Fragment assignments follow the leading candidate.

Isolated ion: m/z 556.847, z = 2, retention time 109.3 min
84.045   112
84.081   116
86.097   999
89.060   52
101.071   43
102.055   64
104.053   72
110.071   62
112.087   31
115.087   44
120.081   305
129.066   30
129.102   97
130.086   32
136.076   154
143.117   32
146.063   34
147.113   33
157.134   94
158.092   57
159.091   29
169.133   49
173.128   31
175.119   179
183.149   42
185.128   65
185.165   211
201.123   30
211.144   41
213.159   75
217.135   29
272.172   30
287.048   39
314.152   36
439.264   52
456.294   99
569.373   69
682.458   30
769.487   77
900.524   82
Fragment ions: 175.119 -> y1 +R | 456.294 -> y4 +PLA | 569.373 -> y5 +L | 682.458 -> y6 +L | 769.487 -> y7 +S | 900.524 -> y8 +M | 213.159 -> b2 +VL | 158.092 -> y1-NH3 | 439.264 -> y4-NH3 | 185.165 -> a2 | 157.134 -> LA-CO internal | 173.128 -> SL-CO internal | 183.149 -> LP-CO internal | 185.128 -> LA internal | 201.123 -> SL internal | 211.144 -> LP internal | 86.097 -> Imm-L/I | 104.053 -> Imm-M | 112.087 -> Imm-R-NH3
Proposed peptides:
#1 VLMSLLPLAR (confidence 99%)
Mods: none
Formula: C51H93N13O12S
Calculated monoisotopic mass: 1111.6787 Da
Intensity explained: 62%
Backbone bonds with an ion: 6 of 9
From protein: Phospholipase D2 (PLD2, O14939)
Order taken from the database: V1-L2, P7-A9

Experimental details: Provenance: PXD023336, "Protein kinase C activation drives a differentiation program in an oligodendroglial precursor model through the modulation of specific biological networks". The sample was taken from Homo sapiens. Sample conditions: strain: MO3.13 oligodendroglial cell line; material: cells; treatment: untreated control; medium: DMEM high glucose with 10% FBS. Digestion enzyme: trypsin. Spectra from Q Exactive, fragmentation method HCD.